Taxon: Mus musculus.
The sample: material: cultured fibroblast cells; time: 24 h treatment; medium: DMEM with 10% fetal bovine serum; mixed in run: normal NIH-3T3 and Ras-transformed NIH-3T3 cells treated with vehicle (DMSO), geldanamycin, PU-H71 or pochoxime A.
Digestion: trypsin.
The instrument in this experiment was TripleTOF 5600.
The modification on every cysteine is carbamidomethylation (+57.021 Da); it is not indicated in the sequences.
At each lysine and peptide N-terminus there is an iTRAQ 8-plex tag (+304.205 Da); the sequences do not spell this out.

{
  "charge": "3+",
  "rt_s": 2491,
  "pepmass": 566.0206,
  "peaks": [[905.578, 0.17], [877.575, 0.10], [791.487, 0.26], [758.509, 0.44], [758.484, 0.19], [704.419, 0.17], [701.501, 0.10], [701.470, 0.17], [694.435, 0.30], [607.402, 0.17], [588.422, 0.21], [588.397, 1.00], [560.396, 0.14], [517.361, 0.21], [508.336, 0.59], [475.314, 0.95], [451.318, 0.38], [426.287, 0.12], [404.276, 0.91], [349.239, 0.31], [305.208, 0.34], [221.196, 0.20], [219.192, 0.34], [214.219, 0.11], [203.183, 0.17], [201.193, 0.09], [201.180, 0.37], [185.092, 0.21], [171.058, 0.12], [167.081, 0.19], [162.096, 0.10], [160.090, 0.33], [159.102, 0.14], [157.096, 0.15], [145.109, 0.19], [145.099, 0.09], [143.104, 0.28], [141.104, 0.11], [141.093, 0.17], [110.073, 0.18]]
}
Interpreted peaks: 451.318 y1 +K | 508.336 y2 +G | 607.402 y3 +V | 694.435 y4 +S | 791.487 y5 +P | 404.276 b1 +V | 475.314 b2 +A | 588.397 b3 +L | 758.509 b5 +IG | 905.578 b6 +F | 560.396 a3 | 877.575 a6 | 157.096 int(VG) | 167.081 int(PS-H2O) | 185.092 int(PS) | 305.208 cleaved tag
Best candidate: VALIGFPSVGK
Estimated probability: 99%
Competing matches: n/a
Modified residues: only the fixed ones
Calculated mass: 1695.0545 Da
Precursor error: -8.5 ppm
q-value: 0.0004
Protein match: Developmentally-regulated GTP-binding protein 2 (Drg2, Q9QXB9)
Protein positions: 65-75
Observed mass: 1695.040 Da